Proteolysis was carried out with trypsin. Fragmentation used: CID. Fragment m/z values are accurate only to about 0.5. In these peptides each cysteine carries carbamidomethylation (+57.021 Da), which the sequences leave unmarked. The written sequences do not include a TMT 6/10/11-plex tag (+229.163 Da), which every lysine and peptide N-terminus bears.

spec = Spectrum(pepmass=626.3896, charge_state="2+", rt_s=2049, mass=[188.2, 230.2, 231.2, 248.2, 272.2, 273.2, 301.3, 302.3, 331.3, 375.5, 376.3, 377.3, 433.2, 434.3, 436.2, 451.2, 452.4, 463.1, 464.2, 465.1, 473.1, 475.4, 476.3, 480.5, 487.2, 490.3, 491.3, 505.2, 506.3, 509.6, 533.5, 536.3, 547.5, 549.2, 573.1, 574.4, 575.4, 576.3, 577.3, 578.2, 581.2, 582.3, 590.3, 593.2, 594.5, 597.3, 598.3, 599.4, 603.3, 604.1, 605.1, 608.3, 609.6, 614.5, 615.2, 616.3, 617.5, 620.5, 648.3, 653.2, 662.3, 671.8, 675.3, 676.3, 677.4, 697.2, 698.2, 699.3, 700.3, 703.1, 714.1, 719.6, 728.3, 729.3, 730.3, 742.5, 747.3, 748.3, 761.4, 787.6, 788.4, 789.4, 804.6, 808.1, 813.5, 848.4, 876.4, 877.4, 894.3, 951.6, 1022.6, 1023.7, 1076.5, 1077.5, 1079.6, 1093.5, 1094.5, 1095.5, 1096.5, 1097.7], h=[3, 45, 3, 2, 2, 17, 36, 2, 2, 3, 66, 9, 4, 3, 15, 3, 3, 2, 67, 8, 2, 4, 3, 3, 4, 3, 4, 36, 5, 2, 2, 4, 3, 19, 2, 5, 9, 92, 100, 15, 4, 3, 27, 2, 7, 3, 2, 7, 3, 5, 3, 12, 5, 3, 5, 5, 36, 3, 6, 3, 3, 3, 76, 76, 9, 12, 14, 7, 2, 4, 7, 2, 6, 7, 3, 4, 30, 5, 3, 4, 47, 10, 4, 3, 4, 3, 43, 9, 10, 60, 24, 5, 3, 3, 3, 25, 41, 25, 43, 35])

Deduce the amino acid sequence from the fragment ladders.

The precursor sits at m/z 626.3896 with charge 2+, so the neutral mass is 1250.765 Da.

y ladder, starting at 19.018 for water plus a proton, read from the C-terminus:
y1 376.3: +357.3 = K(+229.16)
y2 505.2: +128.9 = E
y3 576.3: +71.1 = A
y4 675.3: +99.0 = V
y5 788.4: +113.1 = L/I
y6 951.6: +163.2 = Y
From the last y ion to the whole peptide (MH+): 300.2 = A with the terminal +229.16

b ions in order from the N-terminus, measured from a proton (1.007):
b1 301.3: +300.3 = A with the terminal +229.16
b2 464.2: +162.9 = Y
b3 577.3: +113.1 = L/I
b4 676.3: +99.0 = V
b5 747.3: +71.0 = A
b6 876.4: +129.1 = E
Remaining mass between the last b ion and MH+ - H2O: 357.4 = K(+229.16)

AYLVAEK is the matched peptide, and its calculated mass is 1250.764 Da. Telling L from I takes more than these masses.

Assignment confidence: 99%
Assigned peaks:
y1 376.3
y2 505.2
y3 576.3
y4 675.3
y5 788.4
y6 951.6
b1 301.3
b2 464.2
b3 577.3
b4 676.3
b5 747.3
b6 876.4
y2-H2O 487.2
b5-H2O 729.3
a1 273.2
a2 436.2
a3 549.2
a4 648.3
a6 848.4
p-H2O(2+) 617.5
y1 isotope 377.3
b2 isotope 465.1
y2 isotope 506.3
b3 isotope 578.2
b4 isotope 677.4
b5-H2O isotope 730.3
b5 isotope 748.3
y5 isotope 789.4
b6 isotope 877.4